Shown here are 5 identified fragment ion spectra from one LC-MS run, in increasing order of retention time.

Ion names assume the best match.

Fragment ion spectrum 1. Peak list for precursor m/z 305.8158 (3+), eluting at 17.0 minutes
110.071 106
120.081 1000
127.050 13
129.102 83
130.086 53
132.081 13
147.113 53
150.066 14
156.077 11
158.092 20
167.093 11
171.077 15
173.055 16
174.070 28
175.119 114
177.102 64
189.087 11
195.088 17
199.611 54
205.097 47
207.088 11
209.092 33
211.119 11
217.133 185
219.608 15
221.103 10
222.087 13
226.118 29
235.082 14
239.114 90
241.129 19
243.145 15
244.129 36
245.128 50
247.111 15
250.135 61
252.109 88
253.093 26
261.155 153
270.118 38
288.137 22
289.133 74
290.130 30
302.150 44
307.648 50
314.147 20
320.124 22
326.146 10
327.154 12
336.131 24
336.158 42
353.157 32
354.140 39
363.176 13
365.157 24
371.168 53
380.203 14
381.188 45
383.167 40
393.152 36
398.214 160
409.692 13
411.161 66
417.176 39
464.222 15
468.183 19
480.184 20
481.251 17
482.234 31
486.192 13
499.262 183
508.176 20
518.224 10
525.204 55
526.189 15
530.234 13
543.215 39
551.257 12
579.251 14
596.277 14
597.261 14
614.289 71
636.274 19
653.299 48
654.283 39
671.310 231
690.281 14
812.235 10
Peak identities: 147.113 is y1, 261.155 is y2, 398.214 is y3, 199.611 is y3++, 499.262 is y4, 250.135 is y4++, 614.289 is y5, 307.648 is y5++, 671.310 is y6, 336.158 is y6++, 409.692 is y7++, 245.128 is b2, 302.150 is b3, 417.176 is b4, 518.224 is b5, 129.102 is y1-H2O, 130.086 is y1-NH3, 243.145 is y2-H2O, 244.129 is y2-NH3, 380.203 is y3-H2O, 381.188 is y3-NH3, 481.251 is y4-H2O, 482.234 is y4-NH3, 241.129 is y4-H2O++, 596.277 is y5-H2O, 597.261 is y5-NH3, 653.299 is y6-H2O, 654.283 is y6-NH3, 327.154 is y6-H2O++, 217.133 is a2, 173.055 is int(GN(deam)), 177.102 is int(FG-CO), 205.097 is int(FG), 211.119 is int(TH-CO), 221.103 is int(TH-H2O), 239.114 is int(TH), 252.109 is int(HN), 320.124 is int(FGN(deam)), 336.131 is int(N(deam)TH-H2O), 353.157 is int(THN), 354.140 is int(N(deam)TH), 411.161 is int(GN(deam)TH), 468.183 is int(N(deam)THN), 110.071 is H immonium, 120.081 is F immonium
Assignment: PFGN(deam)THNK [near certain, 99%]
Molecular formula: C40H58N12O13; Species: Homo sapiens; Precursor neutral mass: 914.426 Da; Residues whose order the peaks leave open: none

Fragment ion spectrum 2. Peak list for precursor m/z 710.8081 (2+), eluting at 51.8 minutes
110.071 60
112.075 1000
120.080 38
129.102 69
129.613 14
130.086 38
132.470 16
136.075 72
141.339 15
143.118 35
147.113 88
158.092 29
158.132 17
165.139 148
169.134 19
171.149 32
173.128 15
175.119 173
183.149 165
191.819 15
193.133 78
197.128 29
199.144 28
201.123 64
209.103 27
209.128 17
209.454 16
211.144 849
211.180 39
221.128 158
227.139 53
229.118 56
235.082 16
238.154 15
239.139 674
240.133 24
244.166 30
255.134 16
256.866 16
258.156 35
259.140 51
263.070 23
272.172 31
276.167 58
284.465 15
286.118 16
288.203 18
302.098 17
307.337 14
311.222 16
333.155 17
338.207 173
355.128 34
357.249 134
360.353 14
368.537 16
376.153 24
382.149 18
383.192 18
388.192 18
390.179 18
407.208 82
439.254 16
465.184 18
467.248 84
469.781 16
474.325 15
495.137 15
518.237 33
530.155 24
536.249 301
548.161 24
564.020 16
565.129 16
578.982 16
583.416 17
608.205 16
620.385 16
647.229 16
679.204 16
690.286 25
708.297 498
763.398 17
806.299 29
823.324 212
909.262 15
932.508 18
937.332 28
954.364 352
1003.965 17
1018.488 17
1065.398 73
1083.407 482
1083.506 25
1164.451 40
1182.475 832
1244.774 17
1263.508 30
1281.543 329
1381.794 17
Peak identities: 175.119 is y1, 276.167 is y2, 407.208 is y3, 536.249 is y4, 708.297 is y6, 823.324 is y7, 954.364 is y8, 1083.407 is y9, 1182.475 is y10, 1281.543 is y11, 239.139 is b2, 338.207 is b3, 467.248 is b4, 158.092 is y1-NH3, 258.156 is y2-H2O, 259.140 is y2-NH3, 390.179 is y3-NH3, 518.237 is y4-H2O, 690.286 is y6-H2O, 806.299 is y7-NH3, 937.332 is y8-NH3, 1065.398 is y9-H2O, 221.128 is b2-H2O, 112.075 is a1, 211.144 is a2, 439.254 is a4, 171.149 is int(VV-CO), 199.144 is int(VV), 201.123 is int(VE-CO), 229.118 is int(VE), 302.098 is int(GDE)
Assignment: (ac)-PVVEMDGDEMTR [near certain, 99%]
Molecular formula: C57H93N15O23S2; Species: Homo sapiens; Precursor neutral mass: 1419.602 Da; Residues whose order the peaks leave open: G7-D8

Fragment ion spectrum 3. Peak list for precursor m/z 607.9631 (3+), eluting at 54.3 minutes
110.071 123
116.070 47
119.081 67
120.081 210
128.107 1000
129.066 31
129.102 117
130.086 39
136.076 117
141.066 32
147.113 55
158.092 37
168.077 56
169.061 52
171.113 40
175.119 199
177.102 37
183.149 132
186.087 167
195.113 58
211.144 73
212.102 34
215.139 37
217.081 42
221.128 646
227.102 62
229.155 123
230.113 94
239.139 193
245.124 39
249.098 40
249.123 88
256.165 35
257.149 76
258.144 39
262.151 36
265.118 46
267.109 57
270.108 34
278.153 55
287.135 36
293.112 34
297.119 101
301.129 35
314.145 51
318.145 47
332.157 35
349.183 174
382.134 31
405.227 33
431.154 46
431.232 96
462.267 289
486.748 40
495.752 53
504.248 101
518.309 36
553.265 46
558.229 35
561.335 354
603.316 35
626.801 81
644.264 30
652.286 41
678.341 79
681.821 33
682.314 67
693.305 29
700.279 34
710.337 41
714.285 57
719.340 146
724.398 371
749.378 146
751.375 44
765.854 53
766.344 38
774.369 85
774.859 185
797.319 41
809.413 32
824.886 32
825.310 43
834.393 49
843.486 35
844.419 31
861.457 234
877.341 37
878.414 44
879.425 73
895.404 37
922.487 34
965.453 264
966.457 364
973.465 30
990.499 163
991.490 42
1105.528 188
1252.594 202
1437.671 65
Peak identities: 175.119 is y1, 262.151 is y2, 349.183 is y3, 462.267 is y4, 561.335 is y5, 724.398 is y6, 861.457 is y7, 431.232 is y7++, 990.499 is y8, 495.752 is y8++, 1105.528 is y9, 553.265 is y9++, 1252.594 is y10, 626.801 is y10++, 1437.671 is y12, 719.340 is y12++, 257.149 is b2, 158.092 is y1-NH3, 245.124 is y2-NH3, 332.157 is y3-NH3, 973.465 is y8-NH3, 486.748 is y8-H2O++, 681.821 is y11-H2O++, 682.314 is y11-NH3++, 710.337 is y12-H2O++, 774.369 is y13-H2O++, 774.859 is y13-NH3++, 824.886 is y14-H2O++, 239.139 is b2-H2O, 128.107 is a1, 229.155 is a2, 186.087 is int(QG), 212.102 is int(TQ-H2O), 230.113 is int(TQ), 249.098 is int(EH-H2O), 267.109 is int(EH), 287.135 is int(TQG), 301.129 is int(HY), 314.145 is int(QGQ), 382.134 is int(DEH), 110.071 is H immonium, 120.081 is F immonium, 136.076 is Y immonium
Assignment: (ac)-ITQGQFDEHYVLSSR [near certain, 99%]
Molecular formula: C80H120N22O27; Species: Homo sapiens; Precursor neutral mass: 1820.867 Da; Residues whose order the peaks leave open: I1-T2, G4-Q5

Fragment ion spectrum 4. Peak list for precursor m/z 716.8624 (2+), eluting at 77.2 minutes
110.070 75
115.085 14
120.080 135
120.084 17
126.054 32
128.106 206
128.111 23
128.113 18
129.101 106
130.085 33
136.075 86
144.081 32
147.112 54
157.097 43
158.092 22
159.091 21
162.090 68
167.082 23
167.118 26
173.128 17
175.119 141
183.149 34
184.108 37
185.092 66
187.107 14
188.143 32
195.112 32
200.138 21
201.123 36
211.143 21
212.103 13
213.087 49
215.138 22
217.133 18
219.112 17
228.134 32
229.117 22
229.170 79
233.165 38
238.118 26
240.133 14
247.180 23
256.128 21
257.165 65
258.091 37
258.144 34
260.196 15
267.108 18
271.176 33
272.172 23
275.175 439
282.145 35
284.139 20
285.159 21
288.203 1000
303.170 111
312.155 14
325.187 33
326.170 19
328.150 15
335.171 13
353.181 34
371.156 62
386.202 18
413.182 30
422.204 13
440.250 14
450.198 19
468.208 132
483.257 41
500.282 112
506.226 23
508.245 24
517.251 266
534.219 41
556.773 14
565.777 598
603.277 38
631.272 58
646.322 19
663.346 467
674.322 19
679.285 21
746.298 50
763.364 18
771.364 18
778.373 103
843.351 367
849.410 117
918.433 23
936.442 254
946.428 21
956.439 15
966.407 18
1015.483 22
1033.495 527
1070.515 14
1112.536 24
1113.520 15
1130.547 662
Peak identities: 175.119 is y1, 288.203 is y2, 500.282 is y4, 663.346 is y5, 778.373 is y6, 849.410 is y7, 936.442 is y8, 1033.495 is y9, 517.251 is y9++, 1130.547 is y10, 565.777 is y10++, 303.170 is b2, 158.092 is y1-NH3, 271.176 is y2-NH3, 386.202 is y3-NH3, 483.257 is y4-NH3, 646.322 is y5-NH3, 918.433 is y8-H2O, 1015.483 is y9-H2O, 508.245 is y9-H2O++, 1112.536 is y10-H2O, 1113.520 is y10-NH3, 556.773 is y10-H2O++, 285.159 is b2-H2O, 128.106 is a1, 275.175 is a2, 157.097 is int(PS-CO), 167.082 is int(PS-H2O), 167.118 is int(PP-CO), 185.092 is int(PS), 195.112 is int(PP), 201.123 is int(DL-CO), 213.087 is int(PD), 229.117 is int(DL), 238.118 is int(PSA-H2O), 256.128 is int(PSA), 282.145 is int(PPS), 326.170 is int(PDL), 353.181 is int(PPSA), 371.156 is int(PSAD), 468.208 is int(PPSAD), 534.219 is int(PSADY), 631.272 is int(PPSADY), 120.080 is F immonium, 136.075 is Y immonium
Assignment: (ac)-LFPPSADYPDLR [near certain, 99%]
Molecular formula: C67H97N15O20; Species: Homo sapiens; Precursor neutral mass: 1431.710 Da; Residues whose order the peaks leave open: L1-F2, P9-D10

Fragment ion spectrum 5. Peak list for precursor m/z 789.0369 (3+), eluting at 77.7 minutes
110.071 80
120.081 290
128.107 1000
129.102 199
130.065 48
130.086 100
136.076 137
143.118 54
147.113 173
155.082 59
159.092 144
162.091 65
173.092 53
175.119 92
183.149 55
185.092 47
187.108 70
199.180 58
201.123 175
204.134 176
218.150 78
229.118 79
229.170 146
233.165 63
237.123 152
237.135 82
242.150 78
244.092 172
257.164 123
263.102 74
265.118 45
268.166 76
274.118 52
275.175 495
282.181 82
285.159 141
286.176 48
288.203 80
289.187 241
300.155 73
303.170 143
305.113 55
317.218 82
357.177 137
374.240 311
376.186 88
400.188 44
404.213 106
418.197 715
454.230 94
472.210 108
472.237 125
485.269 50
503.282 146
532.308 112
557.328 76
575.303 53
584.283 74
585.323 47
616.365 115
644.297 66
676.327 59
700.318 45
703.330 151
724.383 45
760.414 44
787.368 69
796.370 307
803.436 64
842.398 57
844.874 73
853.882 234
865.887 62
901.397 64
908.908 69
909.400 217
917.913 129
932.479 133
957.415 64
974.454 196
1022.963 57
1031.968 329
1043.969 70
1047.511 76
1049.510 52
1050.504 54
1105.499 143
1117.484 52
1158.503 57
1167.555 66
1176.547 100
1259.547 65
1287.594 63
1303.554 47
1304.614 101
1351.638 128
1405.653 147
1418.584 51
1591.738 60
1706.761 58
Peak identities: 147.113 is y1, 218.150 is y2, 289.187 is y3, 404.213 is y4, 532.308 is y5, 803.436 is y7, 932.479 is y8, 1047.511 is y9, 1176.547 is y10, 1304.614 is y11, 1405.653 is y12, 703.330 is y12++, 1591.738 is y13, 796.370 is y13++, 1706.761 is y14, 853.882 is y14++, 917.913 is y15++, 974.454 is y16++, 1031.968 is y17++, 1105.499 is y18++, 303.170 is b2, 418.197 is b3, 129.102 is y1-H2O, 130.086 is y1-NH3, 201.123 is y2-NH3, 644.297 is y11-NH3++, 787.368 is y13-H2O++, 844.874 is y14-H2O++, 908.908 is y15-H2O++, 909.400 is y15-NH3++, 1022.963 is y17-H2O++, 285.159 is b2-H2O, 400.188 is b3-H2O, 128.107 is a1, 275.175 is a2, 229.118 is int(DL), 242.150 is int(LQ), 244.092 is int(QD), 263.102 is int(FD), 357.177 is int(DLQ), 376.186 is int(FDL), 120.081 is F immonium, 159.092 is W immonium
Assignment: (ac)-IFDLQDWTQEDERDKDAAK [near certain, 99%]
Molecular formula: C102H153N27O38; Species: Homo sapiens; Precursor neutral mass: 2364.089 Da; Residues whose order the peaks leave open: R13-D14

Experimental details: organism=Homo sapiens. Sample conditions: clinical group: histologically normal; time: adult; material: heart; extract: SDS-PAGE gel protein fractionation; method: gel fractionation, LTQ Orbitrap Elite; fraction: 14. The sample was digested using trypsin. Fragmentation type: HCD.